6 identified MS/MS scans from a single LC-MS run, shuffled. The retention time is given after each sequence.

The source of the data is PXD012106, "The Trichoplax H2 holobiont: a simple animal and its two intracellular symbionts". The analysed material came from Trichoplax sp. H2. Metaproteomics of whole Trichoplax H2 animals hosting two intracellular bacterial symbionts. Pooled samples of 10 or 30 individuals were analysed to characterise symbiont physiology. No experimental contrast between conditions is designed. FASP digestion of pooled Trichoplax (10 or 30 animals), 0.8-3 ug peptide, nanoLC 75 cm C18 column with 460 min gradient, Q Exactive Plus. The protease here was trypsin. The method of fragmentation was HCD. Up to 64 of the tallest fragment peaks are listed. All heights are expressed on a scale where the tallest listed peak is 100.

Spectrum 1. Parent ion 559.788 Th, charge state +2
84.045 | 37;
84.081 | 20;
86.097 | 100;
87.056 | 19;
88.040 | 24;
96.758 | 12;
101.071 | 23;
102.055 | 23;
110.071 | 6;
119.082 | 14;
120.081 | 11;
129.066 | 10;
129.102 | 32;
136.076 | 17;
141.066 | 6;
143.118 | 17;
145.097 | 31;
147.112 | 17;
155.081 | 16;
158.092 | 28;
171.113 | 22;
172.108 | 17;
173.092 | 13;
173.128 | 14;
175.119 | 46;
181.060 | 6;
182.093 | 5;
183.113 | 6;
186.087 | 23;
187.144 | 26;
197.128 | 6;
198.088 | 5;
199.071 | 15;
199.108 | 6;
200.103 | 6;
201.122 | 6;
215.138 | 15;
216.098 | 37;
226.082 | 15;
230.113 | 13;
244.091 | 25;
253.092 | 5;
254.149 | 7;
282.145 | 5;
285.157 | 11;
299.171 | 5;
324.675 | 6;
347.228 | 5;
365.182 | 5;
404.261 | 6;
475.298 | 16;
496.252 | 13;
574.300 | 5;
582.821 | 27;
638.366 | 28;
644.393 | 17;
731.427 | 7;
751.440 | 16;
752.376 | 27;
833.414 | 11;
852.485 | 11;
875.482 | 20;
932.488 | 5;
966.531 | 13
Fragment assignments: 147.112 [y1], 347.228 [y3], 644.393 [y6], 731.427 [y7], 875.482 [y9], 244.091 [b2], 129.102 [y1-H2O], 226.082 [b2-H2O], 87.056 [a1], 216.098 [a2], 84.045 [imm(E-H2O)], 84.081 [imm(K-NH3)], 86.097 [imm(L/I)], 102.055 [imm(E)]
Candidate: NEGSSPSLSLK (99%)
Probably mixed in: QAVTNPTNTLYATKR, charge 3, m/z 559.97; its peaks: 175.119 [y1], 200.103 [b2], 299.171 [b3], 404.261 [y3], 475.298 [y4], 751.440 [y6], 852.485 [y7], 966.531 [y8]
RT: 86.5 min

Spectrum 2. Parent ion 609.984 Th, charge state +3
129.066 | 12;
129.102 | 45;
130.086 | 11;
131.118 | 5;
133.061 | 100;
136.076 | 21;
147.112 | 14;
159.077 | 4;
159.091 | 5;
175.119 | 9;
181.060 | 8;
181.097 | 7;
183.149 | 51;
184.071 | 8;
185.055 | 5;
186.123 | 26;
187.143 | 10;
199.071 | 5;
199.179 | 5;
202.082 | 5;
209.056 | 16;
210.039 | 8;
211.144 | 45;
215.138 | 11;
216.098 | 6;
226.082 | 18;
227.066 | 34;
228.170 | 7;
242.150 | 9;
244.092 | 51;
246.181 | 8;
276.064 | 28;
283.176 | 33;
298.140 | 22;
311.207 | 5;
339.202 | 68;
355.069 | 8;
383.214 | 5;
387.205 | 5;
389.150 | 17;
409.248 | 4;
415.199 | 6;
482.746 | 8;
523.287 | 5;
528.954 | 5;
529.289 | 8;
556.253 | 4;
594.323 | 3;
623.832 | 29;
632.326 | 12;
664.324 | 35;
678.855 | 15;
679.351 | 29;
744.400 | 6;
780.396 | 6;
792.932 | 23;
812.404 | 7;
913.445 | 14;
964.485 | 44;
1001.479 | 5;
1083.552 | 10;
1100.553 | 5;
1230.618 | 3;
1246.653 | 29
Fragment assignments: 147.112 [y1], 246.181 [y2], 409.248 [y3], 523.287 [y4], 594.323 [y5], 780.396 [y6], 964.485 [y8], 482.746 [y8 2+], 1246.653 [y11], 623.832 [y11 2+], 744.400 [y13 2+], 792.932 [y14 2+], 528.954 [y14 3+], 244.092 [b2], 129.102 [y1-H2O], 130.086 [y1-NH3], 228.170 [y2-H2O], 678.855 [y12-H2O 2+], 226.082 [b2-H2O], 227.066 [b2-NH3], 216.098 [a2], 283.176 [PGK internal], 339.202 [QPL internal], 556.253 [PSWAN internal], 136.076 [imm(Y)], 159.091 [imm(W)], 529.289 [y14 3+ isotope]
Candidate: DQPLQPGKPSWANYVK (99%)
Probably mixed in: DC[Carbamidomethyl]LIPM[Oxidation]GITSENVAHR, charge 3, m/z 610.29; its peaks: 175.119 [y1], 276.064 [b2], 383.214 [y3], 389.150 [b3], 812.404 [y7], 913.445 [y8], 1083.552 [y10]
RT: 175.4 min

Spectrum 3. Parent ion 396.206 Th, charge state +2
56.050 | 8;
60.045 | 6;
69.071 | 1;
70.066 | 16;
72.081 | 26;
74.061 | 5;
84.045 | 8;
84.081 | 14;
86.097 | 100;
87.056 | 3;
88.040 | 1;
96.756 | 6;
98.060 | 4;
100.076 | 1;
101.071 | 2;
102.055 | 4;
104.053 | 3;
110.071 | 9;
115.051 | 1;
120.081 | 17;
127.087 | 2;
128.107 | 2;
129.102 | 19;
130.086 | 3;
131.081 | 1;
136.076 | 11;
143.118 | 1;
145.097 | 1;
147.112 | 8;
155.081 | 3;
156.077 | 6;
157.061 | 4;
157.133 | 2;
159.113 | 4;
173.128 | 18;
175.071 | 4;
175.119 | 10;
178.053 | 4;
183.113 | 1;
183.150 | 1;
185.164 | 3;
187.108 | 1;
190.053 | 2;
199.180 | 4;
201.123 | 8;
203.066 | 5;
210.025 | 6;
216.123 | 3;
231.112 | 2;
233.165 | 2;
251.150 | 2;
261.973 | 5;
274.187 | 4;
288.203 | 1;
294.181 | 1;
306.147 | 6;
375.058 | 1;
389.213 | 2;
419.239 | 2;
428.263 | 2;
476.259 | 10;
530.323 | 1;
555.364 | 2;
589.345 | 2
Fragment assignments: 175.119 [y1], 419.239 [y3], 476.259 [y4], 589.345 [y5], 203.066 [b2], 60.045 [a1], 175.071 [a2], 127.087 [GP-CO internal], 155.081 [GP internal], 70.066 [imm(P)], 86.097 [imm(L/I)], 88.040 [imm(D)], 120.081 [imm(F)]
Candidate: SDLGPFR (90%)
RT: 105.6 min

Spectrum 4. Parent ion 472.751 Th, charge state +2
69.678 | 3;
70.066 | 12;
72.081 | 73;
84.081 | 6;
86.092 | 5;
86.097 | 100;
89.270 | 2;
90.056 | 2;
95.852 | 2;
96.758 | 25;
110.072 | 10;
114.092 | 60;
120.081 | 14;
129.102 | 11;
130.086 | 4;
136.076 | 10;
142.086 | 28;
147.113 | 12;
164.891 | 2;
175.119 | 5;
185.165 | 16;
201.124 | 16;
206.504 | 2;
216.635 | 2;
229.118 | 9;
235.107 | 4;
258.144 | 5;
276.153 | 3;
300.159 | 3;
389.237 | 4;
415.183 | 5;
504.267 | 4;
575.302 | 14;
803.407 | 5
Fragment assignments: 147.113 [y1], 276.153 [y2], 389.237 [y3], 504.267 [y4], 575.302 [y5], 803.407 [y7], 142.086 [b1], 129.102 [y1-H2O], 130.086 [y1-NH3], 258.144 [y2-H2O], 114.092 [a1], 229.118 [a2], 415.183 [DIAD internal], 72.081 [imm(V)], 84.081 [imm(K-NH3)], 86.097 [imm(L/I)]
Candidate: [Acetyl]-VDIADIEK (99%)
RT: 246.0 min

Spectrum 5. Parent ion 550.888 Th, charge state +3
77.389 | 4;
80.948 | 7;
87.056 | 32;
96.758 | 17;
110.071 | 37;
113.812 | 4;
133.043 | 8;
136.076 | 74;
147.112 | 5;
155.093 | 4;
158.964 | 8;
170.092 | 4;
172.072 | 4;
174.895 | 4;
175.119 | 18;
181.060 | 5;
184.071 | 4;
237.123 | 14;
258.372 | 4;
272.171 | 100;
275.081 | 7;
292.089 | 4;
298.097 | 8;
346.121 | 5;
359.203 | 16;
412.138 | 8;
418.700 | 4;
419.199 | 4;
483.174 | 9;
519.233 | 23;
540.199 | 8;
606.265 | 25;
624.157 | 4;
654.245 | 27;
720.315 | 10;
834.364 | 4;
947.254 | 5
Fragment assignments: 175.119 [y1], 272.171 [y2], 359.203 [y3], 519.233 [y4], 606.265 [y5], 720.315 [y6], 298.097 [b2], 412.138 [b3], 483.174 [b4], 540.199 [b5], 654.245 [b6], 172.072 [GN internal], 275.081 [C[Carbamidomethyl]N internal], 87.056 [imm(N)], 110.071 [imm(H)], 133.043 [imm(C(cam))], 136.076 [imm(Y)]
Candidate: HC[Carbamidomethyl]NAGNYNNSC[Carbamidomethyl]SPR (99%)
RT: 35.7 min

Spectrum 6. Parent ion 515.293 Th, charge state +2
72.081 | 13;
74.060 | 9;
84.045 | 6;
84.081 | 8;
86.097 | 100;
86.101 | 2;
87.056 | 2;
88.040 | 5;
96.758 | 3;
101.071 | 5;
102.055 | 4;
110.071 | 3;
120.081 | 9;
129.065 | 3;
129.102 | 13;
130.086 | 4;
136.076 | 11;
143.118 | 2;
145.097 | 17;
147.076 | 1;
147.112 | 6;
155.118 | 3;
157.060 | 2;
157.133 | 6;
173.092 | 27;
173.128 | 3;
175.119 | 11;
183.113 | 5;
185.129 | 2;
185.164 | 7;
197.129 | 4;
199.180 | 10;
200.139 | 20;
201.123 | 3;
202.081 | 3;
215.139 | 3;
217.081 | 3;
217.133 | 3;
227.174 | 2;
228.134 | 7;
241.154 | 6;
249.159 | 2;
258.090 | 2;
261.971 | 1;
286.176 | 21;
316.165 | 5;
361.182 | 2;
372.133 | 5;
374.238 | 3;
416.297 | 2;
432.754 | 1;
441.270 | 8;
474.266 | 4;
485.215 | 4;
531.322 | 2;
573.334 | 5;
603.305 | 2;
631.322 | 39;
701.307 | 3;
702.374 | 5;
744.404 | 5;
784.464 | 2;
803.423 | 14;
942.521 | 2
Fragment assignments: 147.112 [y1], 374.238 [y3], 631.322 [y5], 316.165 [y5 2+], 744.404 [y6], 173.092 [b2], 286.176 [b3], 129.102 [y1-H2O], 130.086 [y1-NH3], 74.060 [a1], 145.097 [a2], 157.133 [AL-CO internal], 185.129 [AL internal], 199.180 [LI-CO internal], 227.174 [LI internal], 258.090 [PC[Carbamidomethyl] internal], 372.133 [PC[Carbamidomethyl]N internal], 485.215 [IPC[Carbamidomethyl]N internal], 84.081 [imm(K-NH3)], 86.097 [imm(L/I)], 87.056 [imm(N)]
Candidate: TALIPC[Carbamidomethyl]NLK (99%)
Probably mixed in: NLTEVLADR, charge 2, m/z 515.78; its peaks: 175.119 [y1], 228.134 [b2], 361.182 [y3], 474.266 [y4], 573.334 [y5], 702.374 [y6], 803.423 [y7]
RT: 140.7 min